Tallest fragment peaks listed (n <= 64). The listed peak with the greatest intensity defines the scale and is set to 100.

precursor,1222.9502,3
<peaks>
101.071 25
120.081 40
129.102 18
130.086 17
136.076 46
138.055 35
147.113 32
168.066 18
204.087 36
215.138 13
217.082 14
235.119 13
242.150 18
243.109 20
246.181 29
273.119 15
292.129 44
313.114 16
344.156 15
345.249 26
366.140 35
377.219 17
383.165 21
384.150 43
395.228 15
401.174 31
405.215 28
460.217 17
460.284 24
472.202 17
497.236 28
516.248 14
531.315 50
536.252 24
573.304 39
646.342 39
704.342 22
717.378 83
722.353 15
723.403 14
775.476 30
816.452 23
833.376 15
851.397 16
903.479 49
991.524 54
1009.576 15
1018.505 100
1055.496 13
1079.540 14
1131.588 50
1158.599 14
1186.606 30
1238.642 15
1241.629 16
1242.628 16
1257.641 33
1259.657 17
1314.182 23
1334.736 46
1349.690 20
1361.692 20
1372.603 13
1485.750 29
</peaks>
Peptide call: QNSAIFDAVM(+15.99)VC(+57.02)TGFLTNPHLPLDSFPGILTFK
Est. probability: 60%
Alternative assignments: another sequence or form (40%)
Identified fragments:
<peaks>
101.071 25 "a1"
120.081 40 "immonium F"
129.102 18 "y1-H2O"
130.086 17 "y1-NH3"
136.076 46 "?"
138.055 35 "?"
147.113 32 "y1"
168.066 18 "?"
204.087 36 "?"
215.138 13 "?"
217.082 14 "?"
235.119 13 "?"
242.150 18 "?"
243.109 20 "b2"
246.181 29 "?"
273.119 15 "NSA internal"
292.129 44 "?"
313.114 16 "b3-NH3"
344.156 15 "?"
345.249 26 "?"
366.140 35 "?"
377.219 17 "y3-H2O"
383.165 21 "b4-H2O"
384.150 43 "b4-NH3"
395.228 15 "y3"
401.174 31 "b4"
405.215 28 "?"
460.217 17 "?"
460.284 24 "?"
472.202 17 "?"
497.236 28 "b5-NH3"
516.248 14 "?"
531.315 50 "?"
536.252 24 "?"
573.304 39 "?"
646.342 39 "?"
704.342 22 "?"
717.378 83 "?"
722.353 15 "?"
723.403 14 "?"
775.476 30 "y7"
816.452 23 "?"
833.376 15 "?"
851.397 16 "?"
903.479 49 "?"
991.524 54 "?"
1009.576 15 "y9"
1018.505 100 "?"
1055.496 13 "?"
1079.540 14 "?"
1131.588 50 "?"
1158.599 14 "?"
1186.606 30 "?"
1238.642 15 "?"
1241.629 16 "?"
1242.628 16 "?"
1257.641 33 "?"
1259.657 17 "?"
1314.182 23 "?"
1334.736 46 "y12"
1349.690 20 "?"
1361.692 20 "?"
1372.603 13 "?"
1485.750 29 "?"
</peaks>

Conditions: The sample analysed here came from Mus musculus. Sample details: genotype: wild type; material: lung; extract: integral membrane fraction (carbonate-extracted); time: adult. The sample was digested using trypsin.